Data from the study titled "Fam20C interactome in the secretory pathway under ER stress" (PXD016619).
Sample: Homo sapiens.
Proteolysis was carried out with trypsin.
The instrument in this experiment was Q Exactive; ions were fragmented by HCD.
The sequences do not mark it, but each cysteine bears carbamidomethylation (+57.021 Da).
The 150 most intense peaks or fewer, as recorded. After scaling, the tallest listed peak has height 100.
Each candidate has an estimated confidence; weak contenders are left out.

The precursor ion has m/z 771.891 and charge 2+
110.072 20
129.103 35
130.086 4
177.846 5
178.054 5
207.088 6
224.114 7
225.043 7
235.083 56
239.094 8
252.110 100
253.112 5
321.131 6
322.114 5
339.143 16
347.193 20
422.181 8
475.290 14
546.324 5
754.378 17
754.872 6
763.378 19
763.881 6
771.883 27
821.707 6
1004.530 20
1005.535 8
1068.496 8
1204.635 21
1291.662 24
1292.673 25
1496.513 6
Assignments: 110.072 is H immonium | 129.103 is y1-18 | 130.086 is y1-17 | 224.114 is a2 | 235.083 is b2-17 | 252.110 is b2 | 253.112 is b2 13C | 321.131 is b3-18 | 322.114 is b3-17 | 339.143 is b3 | 347.193 is y3 | 422.181 is b4-18 | 475.290 is y4 | 546.324 is y5 | 763.378 is prec-17(2+) | 763.881 is prec-17(2+) 13C | 1004.530 is y9 | 1005.535 is y9 13C | 1068.496 is b10 | 1204.635 is y11 | 1291.662 is y12 | 1292.673 is y12 13C
Candidate: NHSTVTVEEAKAEK
Assignment confidence: probable, 90%
Modifications: none
From protein: Tripartite motif-containing protein 29 (TRIM29, Q14134)
Residues: 254-267
Protein's organism: Homo sapiens
Measured neutral mass: 1541.767 Da